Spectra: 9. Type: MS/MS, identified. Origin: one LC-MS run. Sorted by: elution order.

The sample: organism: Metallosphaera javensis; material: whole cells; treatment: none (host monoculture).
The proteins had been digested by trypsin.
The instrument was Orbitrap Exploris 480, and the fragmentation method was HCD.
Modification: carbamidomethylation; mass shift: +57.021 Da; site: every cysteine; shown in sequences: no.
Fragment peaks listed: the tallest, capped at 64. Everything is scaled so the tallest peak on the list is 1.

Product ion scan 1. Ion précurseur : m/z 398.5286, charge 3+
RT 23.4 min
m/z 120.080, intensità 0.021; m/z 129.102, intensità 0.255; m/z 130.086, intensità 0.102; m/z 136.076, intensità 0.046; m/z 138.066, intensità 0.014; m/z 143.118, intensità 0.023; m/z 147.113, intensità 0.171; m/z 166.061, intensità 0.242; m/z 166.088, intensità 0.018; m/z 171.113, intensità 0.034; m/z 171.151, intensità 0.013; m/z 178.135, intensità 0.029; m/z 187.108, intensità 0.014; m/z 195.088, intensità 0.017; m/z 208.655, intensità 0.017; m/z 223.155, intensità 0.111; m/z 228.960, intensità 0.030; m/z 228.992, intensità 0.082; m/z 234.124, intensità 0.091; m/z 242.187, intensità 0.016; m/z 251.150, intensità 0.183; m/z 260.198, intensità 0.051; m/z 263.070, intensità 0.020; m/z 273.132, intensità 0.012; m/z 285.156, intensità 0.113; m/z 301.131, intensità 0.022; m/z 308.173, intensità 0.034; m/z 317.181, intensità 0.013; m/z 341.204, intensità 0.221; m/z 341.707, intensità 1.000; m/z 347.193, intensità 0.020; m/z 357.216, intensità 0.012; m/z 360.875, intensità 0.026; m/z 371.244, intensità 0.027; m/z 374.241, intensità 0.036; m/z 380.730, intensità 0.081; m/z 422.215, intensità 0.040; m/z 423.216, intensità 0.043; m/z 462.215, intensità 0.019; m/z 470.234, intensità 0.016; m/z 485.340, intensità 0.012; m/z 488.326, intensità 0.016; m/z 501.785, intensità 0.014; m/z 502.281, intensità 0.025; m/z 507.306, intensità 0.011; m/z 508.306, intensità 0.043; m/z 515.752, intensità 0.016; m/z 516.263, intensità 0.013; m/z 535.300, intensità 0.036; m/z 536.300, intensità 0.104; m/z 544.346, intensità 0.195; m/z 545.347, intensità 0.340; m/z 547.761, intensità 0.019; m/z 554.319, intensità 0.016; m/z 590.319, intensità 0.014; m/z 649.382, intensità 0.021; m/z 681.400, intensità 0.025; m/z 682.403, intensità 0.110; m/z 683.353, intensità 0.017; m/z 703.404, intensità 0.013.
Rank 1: VM(ox)DEIKDAEK (prob. 90%)
Fragment matches:
y1 +K 147.11
y3 +AE 347.19
y4 +D 462.22
y5 +K 590.32
y6 +I 703.40
y9(2+) +M(ox)DE 547.76
y1-H2O 129.10
y1-NH3 130.09

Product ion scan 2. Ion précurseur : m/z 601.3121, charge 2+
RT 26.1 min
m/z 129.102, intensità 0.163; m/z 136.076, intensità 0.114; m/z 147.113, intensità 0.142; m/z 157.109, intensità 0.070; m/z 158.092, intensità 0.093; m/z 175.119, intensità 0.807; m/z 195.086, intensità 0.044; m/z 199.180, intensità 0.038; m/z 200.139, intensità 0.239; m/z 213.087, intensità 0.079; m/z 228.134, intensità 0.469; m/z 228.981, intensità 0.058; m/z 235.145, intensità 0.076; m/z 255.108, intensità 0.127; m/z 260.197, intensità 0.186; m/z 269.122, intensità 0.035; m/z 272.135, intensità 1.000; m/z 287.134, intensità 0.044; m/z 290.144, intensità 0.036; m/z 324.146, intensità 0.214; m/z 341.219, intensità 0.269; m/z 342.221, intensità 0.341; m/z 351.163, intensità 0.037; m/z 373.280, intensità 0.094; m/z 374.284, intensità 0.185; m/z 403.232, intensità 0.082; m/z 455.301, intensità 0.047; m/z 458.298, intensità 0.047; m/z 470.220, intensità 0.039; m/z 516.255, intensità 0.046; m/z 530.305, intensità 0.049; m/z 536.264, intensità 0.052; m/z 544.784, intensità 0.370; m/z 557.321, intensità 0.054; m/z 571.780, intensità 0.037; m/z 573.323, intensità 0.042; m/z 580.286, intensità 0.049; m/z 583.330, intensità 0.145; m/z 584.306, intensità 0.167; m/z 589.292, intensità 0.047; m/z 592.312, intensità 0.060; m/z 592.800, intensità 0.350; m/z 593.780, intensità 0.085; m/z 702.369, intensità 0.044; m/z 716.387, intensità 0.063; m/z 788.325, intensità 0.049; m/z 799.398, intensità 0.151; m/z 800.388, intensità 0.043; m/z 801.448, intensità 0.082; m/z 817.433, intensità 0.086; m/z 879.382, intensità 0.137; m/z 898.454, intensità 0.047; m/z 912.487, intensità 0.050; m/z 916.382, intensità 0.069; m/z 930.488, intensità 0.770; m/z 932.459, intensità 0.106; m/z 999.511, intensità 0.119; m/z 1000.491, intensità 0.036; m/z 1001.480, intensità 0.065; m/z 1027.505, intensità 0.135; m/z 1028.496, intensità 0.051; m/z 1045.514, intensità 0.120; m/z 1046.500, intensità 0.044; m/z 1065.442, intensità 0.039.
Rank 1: RDEVIGEVER (prob. 99%)
Fragment matches:
y1 +R 175.12
y3 +VE 403.23
y5 +GE 589.29
y6 +I 702.37
y7 +V 801.45
y8 +E 930.49
y9 +D 1045.51
b2 +RD 272.14
b7 799.40
b8 +V 898.45
b9 +E 1027.51
y1-H2O 157.11
y1-NH3 158.09
y2-NH3 287.13
y8-H2O 912.49
y9-NH3 1028.50
b2-NH3 255.11
a9 999.51
precursor-H2O(2+) 592.31
precursor-NH3(2+) 592.80

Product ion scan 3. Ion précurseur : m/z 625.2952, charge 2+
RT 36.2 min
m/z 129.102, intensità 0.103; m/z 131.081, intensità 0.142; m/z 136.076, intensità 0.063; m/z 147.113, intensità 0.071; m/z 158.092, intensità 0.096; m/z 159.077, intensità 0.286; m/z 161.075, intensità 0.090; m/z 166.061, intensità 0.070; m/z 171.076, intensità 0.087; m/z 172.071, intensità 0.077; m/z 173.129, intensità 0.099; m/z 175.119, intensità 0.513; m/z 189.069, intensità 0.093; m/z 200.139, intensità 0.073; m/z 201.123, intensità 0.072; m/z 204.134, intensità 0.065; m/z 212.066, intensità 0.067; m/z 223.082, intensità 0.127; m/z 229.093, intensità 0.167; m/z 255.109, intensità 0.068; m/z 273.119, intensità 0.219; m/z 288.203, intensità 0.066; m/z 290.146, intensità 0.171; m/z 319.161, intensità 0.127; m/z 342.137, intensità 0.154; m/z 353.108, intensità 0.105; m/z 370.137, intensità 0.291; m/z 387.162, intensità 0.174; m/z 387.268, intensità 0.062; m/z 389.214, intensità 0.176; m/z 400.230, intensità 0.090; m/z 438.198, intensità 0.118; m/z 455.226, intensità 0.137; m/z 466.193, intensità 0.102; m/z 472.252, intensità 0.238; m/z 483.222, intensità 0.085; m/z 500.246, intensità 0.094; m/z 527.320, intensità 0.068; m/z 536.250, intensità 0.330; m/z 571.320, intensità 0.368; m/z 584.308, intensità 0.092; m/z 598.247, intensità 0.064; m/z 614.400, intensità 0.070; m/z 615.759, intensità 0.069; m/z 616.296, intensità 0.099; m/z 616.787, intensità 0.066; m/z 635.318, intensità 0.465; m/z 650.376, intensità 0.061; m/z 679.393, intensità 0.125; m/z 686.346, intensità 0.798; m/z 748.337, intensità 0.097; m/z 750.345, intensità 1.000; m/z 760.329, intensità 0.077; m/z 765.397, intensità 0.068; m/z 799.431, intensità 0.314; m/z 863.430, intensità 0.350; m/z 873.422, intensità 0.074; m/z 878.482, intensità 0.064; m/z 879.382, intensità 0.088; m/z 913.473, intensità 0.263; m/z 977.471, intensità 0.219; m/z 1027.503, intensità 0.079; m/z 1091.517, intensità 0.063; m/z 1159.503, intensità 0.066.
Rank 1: TGNNLDVM(ox)VDR (prob. 99%)
Fragment matches:
y1 +R 175.12
y2 +D 290.15
y3 +V 389.21
y4 +M(ox) 536.25
y5 +V 635.32
y6 +D 750.35
y7 +L 863.43
y8 +N 977.47
y9 +N 1091.52
b2 +TG 159.08
b3 +N 273.12
b4 +N 387.16
b5 +L 500.25
y1-NH3 158.09
y5-CH4SO 571.32
y6-CH4SO 686.35
y7-CH4SO 799.43
y8-CH4SO 913.47
b3-H2O 255.11
b4-NH3 370.14
b5-NH3 483.22
b6-NH3 598.25
a2 131.08
a5 472.25
precursor-H2O(2+) 616.30
precursor-NH3(2+) 616.79
internal-GN 172.07
internal-NN 229.09

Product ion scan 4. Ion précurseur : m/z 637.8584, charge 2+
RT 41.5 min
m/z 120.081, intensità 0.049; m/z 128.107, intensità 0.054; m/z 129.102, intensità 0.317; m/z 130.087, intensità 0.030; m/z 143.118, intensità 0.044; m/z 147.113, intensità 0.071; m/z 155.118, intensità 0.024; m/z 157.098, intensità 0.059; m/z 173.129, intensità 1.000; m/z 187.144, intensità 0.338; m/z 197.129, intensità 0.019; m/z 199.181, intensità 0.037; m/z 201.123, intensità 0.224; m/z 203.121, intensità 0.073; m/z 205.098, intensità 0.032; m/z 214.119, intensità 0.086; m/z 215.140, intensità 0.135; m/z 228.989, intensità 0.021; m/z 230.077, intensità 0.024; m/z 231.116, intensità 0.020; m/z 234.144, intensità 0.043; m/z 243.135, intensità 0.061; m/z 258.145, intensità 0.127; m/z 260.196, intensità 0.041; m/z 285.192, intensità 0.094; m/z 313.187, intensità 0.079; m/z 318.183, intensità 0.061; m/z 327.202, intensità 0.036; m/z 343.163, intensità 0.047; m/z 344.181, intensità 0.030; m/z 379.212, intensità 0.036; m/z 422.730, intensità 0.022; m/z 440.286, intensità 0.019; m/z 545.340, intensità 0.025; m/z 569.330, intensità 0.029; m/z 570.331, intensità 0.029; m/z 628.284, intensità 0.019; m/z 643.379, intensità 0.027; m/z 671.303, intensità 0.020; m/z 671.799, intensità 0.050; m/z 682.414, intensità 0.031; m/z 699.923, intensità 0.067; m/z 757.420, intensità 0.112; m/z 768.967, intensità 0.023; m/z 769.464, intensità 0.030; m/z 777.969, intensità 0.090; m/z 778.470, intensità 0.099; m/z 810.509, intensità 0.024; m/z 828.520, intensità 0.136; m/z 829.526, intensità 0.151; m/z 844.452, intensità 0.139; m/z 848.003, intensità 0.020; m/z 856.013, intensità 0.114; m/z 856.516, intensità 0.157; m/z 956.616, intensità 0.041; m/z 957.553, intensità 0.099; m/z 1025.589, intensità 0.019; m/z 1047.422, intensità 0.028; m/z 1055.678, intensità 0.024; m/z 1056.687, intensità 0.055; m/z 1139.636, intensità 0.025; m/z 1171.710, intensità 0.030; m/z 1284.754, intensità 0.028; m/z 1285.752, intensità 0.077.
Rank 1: FGILSPDEIRK (prob. 90%)
Fragment matches:
y1 +K 147.11
y4 +EIR 545.34
y6 +PD 757.42
y6(2+) 379.21
y7 +S 844.45
y7(2+) 422.73
b2 +FG 205.10
b3 +I 318.18
y1-H2O 129.10
y1-NH3 130.09
F immonium 120.08

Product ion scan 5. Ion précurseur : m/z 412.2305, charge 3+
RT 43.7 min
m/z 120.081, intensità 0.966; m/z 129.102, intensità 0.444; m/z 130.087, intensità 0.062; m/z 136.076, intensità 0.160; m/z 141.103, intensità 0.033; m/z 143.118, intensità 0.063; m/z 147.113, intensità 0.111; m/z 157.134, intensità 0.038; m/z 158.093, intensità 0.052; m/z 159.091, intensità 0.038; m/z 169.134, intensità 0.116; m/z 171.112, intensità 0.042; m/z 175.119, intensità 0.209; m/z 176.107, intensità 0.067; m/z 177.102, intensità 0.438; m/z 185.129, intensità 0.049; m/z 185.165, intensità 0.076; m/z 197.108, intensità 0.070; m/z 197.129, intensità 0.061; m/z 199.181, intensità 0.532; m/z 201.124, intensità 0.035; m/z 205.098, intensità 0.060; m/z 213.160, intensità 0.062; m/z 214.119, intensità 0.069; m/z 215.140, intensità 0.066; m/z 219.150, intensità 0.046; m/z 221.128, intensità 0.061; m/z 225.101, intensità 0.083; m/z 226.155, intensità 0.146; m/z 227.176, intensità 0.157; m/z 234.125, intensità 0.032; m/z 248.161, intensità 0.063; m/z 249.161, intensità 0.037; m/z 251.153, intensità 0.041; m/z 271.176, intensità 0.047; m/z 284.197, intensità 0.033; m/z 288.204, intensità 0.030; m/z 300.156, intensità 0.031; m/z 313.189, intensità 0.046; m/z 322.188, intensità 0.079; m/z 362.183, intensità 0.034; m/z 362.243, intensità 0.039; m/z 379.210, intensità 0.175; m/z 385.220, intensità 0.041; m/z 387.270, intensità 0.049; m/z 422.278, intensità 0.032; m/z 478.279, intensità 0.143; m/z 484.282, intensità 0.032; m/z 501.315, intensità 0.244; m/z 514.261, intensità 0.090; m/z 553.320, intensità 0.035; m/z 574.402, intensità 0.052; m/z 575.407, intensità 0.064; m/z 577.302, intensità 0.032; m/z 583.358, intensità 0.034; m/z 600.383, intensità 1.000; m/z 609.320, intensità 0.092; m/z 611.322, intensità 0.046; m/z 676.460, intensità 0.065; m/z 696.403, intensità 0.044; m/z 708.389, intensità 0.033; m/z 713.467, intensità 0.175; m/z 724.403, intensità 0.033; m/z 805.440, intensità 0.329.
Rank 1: GFPKPVMVGFR (prob. 99%)
Fragment matches:
y1 +R 175.12
y2 +F 322.19
y3 +G 379.21
y4 +V 478.28
y5 +M 609.32
y6 +V 708.39
y7 +P 805.44
b2 +GF 205.10
y1-NH3 158.09
y3-NH3 362.18
a2 177.10
internal-PKPV 422.28
internal-PKPVM 553.32
F immonium 120.08

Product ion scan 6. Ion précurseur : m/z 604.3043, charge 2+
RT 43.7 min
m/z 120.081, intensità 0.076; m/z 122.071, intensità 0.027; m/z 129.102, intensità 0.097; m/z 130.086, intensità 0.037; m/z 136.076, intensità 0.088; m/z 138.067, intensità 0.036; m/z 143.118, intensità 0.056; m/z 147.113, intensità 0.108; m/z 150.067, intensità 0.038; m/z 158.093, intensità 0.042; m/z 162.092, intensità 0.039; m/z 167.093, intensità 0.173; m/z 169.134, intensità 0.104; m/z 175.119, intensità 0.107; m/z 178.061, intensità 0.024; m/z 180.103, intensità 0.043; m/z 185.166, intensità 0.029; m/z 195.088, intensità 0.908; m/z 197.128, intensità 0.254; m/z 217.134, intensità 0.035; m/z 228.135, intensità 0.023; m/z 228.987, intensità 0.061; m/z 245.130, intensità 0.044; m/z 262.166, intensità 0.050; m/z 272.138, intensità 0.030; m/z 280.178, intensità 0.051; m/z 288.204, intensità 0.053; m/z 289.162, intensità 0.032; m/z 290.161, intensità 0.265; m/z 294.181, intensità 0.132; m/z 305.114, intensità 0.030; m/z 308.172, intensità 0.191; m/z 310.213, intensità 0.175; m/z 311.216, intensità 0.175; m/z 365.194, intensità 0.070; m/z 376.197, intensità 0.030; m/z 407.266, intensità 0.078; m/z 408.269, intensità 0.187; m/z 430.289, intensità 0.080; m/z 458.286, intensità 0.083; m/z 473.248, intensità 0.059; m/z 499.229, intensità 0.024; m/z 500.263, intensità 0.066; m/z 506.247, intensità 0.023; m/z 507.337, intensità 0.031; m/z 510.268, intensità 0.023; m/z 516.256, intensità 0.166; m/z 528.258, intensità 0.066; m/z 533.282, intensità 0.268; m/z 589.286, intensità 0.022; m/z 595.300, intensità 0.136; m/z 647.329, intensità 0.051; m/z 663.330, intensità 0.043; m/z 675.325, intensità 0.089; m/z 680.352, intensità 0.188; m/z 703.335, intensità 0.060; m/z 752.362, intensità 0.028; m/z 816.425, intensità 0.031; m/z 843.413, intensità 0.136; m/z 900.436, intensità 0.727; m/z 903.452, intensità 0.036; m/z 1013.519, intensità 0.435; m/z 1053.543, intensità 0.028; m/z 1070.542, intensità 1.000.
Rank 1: HGIGYFPFGGR (prob. 99%)
Fragment matches:
y1 +R 175.12
y3 +GG 289.16
y5 +PF 533.28
y6 +F 680.35
y7 +Y 843.41
y8 +G 900.44
y9 +I 1013.52
y10 +G 1070.54
b2 +HG 195.09
b3 +I 308.17
b4 +G 365.19
b5 +Y 528.26
b6 +F 675.33
y1-NH3 158.09
y3-NH3 272.14
y5-NH3 516.26
y6-NH3 663.33
b3-H2O 290.16
a2 167.09
a3 280.18
a5 500.26
a6 647.33
precursor-H2O(2+) 595.30
internal-FP-CO 217.13
internal-GIG 228.14
internal-FP 245.13
F immonium 120.08
Y immonium 136.08

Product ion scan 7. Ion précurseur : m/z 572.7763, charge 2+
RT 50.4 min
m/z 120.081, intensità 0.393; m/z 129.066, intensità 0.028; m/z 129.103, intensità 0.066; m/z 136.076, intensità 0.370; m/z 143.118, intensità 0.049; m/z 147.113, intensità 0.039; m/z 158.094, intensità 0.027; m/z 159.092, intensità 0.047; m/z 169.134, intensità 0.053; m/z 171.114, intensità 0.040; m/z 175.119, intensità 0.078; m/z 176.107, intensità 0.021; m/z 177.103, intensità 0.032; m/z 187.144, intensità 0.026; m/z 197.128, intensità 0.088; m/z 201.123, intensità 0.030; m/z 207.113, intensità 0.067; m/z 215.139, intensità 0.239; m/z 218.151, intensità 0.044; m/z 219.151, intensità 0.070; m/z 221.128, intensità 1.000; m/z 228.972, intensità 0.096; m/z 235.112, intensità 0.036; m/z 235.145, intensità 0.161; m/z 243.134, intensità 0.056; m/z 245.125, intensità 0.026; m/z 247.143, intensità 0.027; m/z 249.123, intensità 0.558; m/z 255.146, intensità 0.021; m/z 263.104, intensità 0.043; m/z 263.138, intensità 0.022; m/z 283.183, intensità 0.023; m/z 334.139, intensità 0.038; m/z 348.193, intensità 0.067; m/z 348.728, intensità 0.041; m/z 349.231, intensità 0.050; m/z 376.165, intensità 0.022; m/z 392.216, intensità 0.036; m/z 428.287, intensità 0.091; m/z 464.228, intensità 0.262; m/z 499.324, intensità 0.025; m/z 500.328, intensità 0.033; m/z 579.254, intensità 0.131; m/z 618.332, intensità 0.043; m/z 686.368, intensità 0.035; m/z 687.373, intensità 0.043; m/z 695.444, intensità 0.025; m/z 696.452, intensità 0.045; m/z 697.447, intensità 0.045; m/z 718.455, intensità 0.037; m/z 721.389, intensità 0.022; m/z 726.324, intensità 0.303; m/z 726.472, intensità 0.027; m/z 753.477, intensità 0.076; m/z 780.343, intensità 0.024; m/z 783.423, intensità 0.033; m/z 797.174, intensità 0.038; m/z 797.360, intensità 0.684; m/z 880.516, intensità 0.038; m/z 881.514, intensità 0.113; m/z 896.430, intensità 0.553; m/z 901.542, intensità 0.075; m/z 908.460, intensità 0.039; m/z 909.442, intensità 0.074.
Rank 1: TFVAFDAMSR (prob. 99%)
Fragment matches:
y1 +R 175.12
y4 +AMS 464.23
y5 +D 579.25
y6 +F 726.32
y7 +A 797.36
y8 +V 896.43
b2 +TF 249.12
b3 +V 348.19
y1-NH3 158.09
y2-NH3 245.13
y3-NH3 376.17
a2 221.13
internal-VA-CO 143.12
internal-VA 171.11
internal-FV-CO 219.15
internal-FV 247.14
internal-FD 263.10
internal-AFD 334.14
F immonium 120.08

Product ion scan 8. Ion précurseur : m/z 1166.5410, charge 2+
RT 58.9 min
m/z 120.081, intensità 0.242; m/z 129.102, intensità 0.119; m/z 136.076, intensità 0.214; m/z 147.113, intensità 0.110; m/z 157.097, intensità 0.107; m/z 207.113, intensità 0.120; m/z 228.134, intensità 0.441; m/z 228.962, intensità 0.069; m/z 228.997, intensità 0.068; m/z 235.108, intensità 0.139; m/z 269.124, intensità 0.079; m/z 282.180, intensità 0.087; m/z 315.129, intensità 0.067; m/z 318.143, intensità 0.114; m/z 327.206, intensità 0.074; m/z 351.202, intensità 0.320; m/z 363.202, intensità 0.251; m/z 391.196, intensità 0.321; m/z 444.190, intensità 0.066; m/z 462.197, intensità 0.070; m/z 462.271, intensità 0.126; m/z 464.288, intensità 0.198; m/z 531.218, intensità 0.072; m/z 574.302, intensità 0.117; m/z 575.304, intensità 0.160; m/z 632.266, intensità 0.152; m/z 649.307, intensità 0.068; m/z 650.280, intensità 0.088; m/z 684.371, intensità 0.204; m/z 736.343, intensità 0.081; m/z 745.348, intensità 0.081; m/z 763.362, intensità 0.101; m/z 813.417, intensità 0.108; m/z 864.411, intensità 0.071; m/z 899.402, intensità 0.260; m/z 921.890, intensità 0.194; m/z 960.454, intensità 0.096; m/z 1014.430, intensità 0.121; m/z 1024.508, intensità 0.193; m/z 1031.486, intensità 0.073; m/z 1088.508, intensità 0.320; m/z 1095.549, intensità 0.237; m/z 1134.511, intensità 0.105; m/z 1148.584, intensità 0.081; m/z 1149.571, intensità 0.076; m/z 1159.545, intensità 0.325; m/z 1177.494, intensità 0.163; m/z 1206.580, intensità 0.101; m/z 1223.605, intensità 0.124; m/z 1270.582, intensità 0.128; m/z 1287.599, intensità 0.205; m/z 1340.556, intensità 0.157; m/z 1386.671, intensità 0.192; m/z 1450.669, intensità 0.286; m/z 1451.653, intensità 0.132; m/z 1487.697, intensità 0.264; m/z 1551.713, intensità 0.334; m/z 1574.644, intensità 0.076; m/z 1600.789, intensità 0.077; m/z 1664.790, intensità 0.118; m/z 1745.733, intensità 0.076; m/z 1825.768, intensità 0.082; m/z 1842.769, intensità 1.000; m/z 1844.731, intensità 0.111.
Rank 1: TSFSGSTLTYQAGAM(ox)EGYIGFK (prob. 99%)
Fragment matches:
y1 +K 147.11
y3 +GF 351.20
y4 +I 464.29
y6 +GY 684.37
y7 +E 813.42
y8 +M(ox) 960.45
y9 +A 1031.49
y10 +G 1088.51
y11 +A 1159.55
y12 +Q 1287.60
y13 +Y 1450.67
y14 +T 1551.71
y15 +L 1664.79
y1-H2O 129.10
y10-CH4SO 1024.51
y11-CH4SO 1095.55
y12-CH4SO 1223.61
y12-NH3 1270.58
y13-CH4SO 1386.67
b3-H2O 318.14
b5-H2O 462.20
b7-H2O 650.28
b8-H2O 763.36
b9-H2O 864.41
F immonium 120.08
Y immonium 136.08
Likely co-fragmented peptide: GVAYVPGNSFYYDYSGANTMR (2+), giving b2 157.10, b3 228.13, b4 391.20, y6 649.31, y7 736.34, y8 899.40, y9 1014.43, y10 1177.49, y11 1340.56, y15 1745.73, y16 1842.77

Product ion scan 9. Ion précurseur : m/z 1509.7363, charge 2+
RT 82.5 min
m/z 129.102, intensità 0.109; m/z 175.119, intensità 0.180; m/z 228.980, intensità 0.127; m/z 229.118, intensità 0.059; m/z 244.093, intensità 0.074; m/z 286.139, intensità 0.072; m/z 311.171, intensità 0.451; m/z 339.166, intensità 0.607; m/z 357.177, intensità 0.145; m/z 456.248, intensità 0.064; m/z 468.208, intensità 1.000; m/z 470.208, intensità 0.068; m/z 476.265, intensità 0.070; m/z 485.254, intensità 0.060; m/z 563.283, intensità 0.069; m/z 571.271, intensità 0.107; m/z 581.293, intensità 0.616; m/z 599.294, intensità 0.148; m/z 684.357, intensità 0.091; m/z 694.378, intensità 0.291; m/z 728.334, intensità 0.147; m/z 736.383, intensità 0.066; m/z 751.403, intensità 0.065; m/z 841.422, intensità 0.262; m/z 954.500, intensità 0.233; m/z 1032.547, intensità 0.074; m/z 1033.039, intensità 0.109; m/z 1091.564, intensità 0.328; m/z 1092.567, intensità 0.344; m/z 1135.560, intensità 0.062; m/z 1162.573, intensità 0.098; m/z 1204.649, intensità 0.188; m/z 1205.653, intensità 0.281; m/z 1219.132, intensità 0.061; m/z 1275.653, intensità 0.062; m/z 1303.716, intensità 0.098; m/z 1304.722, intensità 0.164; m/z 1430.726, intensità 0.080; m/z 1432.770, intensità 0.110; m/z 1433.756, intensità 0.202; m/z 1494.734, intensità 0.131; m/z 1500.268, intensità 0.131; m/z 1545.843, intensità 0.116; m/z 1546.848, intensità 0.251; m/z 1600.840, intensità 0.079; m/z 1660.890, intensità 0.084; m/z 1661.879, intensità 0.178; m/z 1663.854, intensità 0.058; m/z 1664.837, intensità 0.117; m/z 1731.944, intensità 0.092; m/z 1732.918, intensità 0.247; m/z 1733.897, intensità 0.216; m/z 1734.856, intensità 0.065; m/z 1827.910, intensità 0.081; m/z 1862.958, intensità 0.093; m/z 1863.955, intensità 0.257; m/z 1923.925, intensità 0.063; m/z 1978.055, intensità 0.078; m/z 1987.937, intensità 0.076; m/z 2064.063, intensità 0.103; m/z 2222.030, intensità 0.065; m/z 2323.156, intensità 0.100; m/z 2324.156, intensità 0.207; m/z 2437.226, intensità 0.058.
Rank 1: DAGLVDILSFCYGLSETDVQVLM(ox)GLMR (prob. 98%)
Fragment matches:
y1 +R 175.12
y4 +GLM 476.27
y6 +LM(ox) 736.38
y13 1494.73
y15 +GL 1664.84
y16 +Y 1827.91
y17 +C 1987.94
y19 +SF 2222.03
b3 +DAG 244.09
b4 +L 357.18
b5 +V 456.25
b6 +D 571.27
b7 +I 684.36
y13-CH4SO 1430.73
y15-CH4SO 1600.84
y17-CH4SO 1923.93
b4-H2O 339.17